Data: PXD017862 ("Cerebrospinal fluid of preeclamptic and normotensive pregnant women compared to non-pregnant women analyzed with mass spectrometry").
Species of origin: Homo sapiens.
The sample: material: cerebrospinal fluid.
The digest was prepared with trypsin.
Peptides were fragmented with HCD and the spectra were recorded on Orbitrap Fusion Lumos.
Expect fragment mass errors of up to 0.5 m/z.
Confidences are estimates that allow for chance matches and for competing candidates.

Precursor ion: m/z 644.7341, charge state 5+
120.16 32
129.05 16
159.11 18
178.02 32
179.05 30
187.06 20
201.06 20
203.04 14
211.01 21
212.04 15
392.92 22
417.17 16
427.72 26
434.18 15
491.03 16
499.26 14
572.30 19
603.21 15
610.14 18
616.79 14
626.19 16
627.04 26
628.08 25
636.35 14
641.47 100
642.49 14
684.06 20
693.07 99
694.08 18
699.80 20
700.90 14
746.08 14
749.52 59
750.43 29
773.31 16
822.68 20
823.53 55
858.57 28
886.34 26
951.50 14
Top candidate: EVGTPHGIILDSVDAAFICPGSSRLHIMAGR, fairly high
Chemical formula: C140H227N41O42S2; Precursor error: +0.4 ppm; Bonds covered: 5 of 30; Measured neutral mass: 3218.634 Da
Labelled peaks:
434.18,y4
693.07,y13^2+
749.52,y14^2+
858.57,y16^2+
951.50,y18^2+
417.17,y4-NH3
211.01,b2-H2O
603.21,b6-H2O
773.31,b8-H2O
201.06,a2
120.16,imm(F)